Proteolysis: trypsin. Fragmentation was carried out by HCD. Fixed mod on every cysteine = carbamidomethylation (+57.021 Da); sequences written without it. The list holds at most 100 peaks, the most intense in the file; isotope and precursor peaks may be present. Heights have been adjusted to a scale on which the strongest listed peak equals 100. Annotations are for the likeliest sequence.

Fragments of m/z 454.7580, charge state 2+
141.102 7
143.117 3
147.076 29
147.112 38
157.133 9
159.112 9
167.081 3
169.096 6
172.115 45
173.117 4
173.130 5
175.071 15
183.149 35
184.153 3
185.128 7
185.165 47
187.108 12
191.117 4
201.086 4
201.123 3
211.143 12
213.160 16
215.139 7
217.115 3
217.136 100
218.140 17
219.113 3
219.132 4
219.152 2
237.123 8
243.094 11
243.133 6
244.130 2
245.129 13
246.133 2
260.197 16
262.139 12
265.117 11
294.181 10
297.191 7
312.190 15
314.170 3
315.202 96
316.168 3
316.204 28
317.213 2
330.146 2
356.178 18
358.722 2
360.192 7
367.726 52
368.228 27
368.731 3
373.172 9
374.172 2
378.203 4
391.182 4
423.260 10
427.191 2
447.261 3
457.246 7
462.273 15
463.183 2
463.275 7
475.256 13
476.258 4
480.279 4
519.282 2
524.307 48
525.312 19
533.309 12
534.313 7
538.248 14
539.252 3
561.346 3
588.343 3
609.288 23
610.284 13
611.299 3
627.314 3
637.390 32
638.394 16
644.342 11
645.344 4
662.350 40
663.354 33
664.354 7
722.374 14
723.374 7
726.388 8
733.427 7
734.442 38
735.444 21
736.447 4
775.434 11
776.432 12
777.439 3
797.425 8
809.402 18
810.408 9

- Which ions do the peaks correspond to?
  147.112 y1, 260.197 y2, 423.260 y3, 524.307 y4, 637.390 y5, 734.442 y6, 367.726 y6++, 175.071 b2, 358.722 y6-H2O++, 147.076 a2, 244.130 a3, 294.181 PIT-H2O internal, 312.190 PIT internal, 360.192 ITY-H2O internal, 378.203 ITY internal, 475.256 PITY internal, 588.343 PITYL internal, 368.228 y6++ iso1, 368.731 y6++ iso2, 476.258 PITY internal iso1, 525.312 y4 iso1, 638.394 y5 iso1, 735.444 y6 iso1, 736.447 y6 iso2

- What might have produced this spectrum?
  SSPITYLK
Confidence: 0.99
Close rivals: none close

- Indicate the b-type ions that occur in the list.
  b2.

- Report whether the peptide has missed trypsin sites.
  Zero.